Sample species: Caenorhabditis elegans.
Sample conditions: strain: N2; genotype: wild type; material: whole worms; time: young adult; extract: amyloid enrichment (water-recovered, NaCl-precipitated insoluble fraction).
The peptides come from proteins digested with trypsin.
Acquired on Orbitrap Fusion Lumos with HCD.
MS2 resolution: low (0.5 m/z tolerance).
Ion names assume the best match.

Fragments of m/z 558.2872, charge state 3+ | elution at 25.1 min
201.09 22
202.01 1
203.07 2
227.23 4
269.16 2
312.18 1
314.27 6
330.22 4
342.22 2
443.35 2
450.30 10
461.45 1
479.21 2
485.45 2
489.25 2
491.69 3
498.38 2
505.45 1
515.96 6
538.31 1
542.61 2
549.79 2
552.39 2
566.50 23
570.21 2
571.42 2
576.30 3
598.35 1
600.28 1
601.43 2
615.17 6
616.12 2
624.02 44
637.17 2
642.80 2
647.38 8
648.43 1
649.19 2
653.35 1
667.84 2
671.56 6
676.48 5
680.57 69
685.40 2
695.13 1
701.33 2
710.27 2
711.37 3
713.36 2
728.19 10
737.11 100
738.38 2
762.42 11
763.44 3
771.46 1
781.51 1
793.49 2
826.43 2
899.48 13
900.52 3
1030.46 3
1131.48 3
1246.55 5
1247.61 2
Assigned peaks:
| m/z | ion |
|---|---|
| 201.09 | b2 |
| 314.27 | b3 |
| 450.30 | y7++ |
| 491.69 | y12+++ |
| 515.96 | y8++ |
| 552.39 | precursor-H2O+++ |
| 566.50 | y9++ |
| 576.30 | y4 |
| 624.02 | y10++ |
| 647.38 | y5 |
| 648.43 | y5 13C |
| 680.57 | y11++ |
| 728.19 | y12-H2O++ or y12-NH3++ |
| 737.11 | y12++ |
| 762.42 | y6 |
| 763.44 | y6 13C |
| 899.48 | y7 |
| 900.52 | y7 13C |
| 1030.46 | y8 |
| 1131.48 | y9 |
| 1246.55 | y10 |
| 1247.61 | y10 13C |
Candidate peptides:
1) SLLLDTMHDASWKR: almost certain, 99%
Elemental formula: C73H117N21O22S | Error: -0.3 ppm | Explained intensity: 80% | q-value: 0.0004 | Protein match: Kettin homolog (ketn-1, V6CLP5) | Species: Caenorhabditis elegans | Measured neutral mass: 1671.840 Da | Stretches of unproven order: S1-L2, S11-R14